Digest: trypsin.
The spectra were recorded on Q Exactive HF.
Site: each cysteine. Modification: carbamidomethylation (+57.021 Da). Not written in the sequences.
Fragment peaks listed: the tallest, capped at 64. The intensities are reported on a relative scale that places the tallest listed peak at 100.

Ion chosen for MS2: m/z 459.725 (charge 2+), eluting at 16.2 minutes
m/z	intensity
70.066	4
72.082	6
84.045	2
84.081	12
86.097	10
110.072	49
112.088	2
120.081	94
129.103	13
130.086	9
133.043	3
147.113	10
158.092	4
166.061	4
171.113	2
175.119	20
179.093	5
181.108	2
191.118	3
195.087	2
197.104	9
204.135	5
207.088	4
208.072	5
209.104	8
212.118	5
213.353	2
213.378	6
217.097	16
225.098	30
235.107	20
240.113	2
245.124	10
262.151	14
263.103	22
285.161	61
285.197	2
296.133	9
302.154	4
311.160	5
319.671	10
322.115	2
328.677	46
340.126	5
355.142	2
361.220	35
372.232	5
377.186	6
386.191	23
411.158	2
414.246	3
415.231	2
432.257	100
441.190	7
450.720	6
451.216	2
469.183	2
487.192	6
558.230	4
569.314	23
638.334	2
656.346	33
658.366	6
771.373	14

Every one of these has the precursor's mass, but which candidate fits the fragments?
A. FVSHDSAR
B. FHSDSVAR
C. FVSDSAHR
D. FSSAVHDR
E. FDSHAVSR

It is E, FDSHAVSR. Totals of matched b and y ions: 3 for A, 5 for B, 3 for C, 4 for D and 13 for E.

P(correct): 0.99
Peak labels: 72.082 -> imm(V) | 110.072 -> imm(H) | 112.088 -> imm(R-NH3) | 120.081 -> imm(F) | 158.092 -> y1-NH3+ | 171.113 -> AV internal | 175.119 -> y1+ | 181.108 -> HA-CO internal | 197.104 -> SH-CO internal | 207.088 -> SH-H2O internal | 209.104 -> HA internal | 225.098 -> SH internal | 235.107 -> a2+ | 245.124 -> y2-NH3+ | 262.151 -> y2+ | 263.103 -> b2+ | 285.161 -> y5++ | 296.133 -> SHA internal | 319.671 -> y6-H2O++ | 322.115 -> DSH-H2O internal | 328.677 -> y6++ | 340.126 -> DSH internal | 361.220 -> y3+ | 377.186 -> y7-H2O++ | 386.191 -> y7++ | 414.246 -> y4-H2O+ | 415.231 -> y4-NH3+ | 432.257 -> y4+ | 450.720 -> p-H2O++ | 451.216 -> p-NH3++ | 469.183 -> b4-H2O+ | 487.192 -> b4+ | 558.230 -> b5+ | 569.314 -> y5+ | 638.334 -> y6-H2O+ | 656.346 -> y6+ | 771.373 -> y7+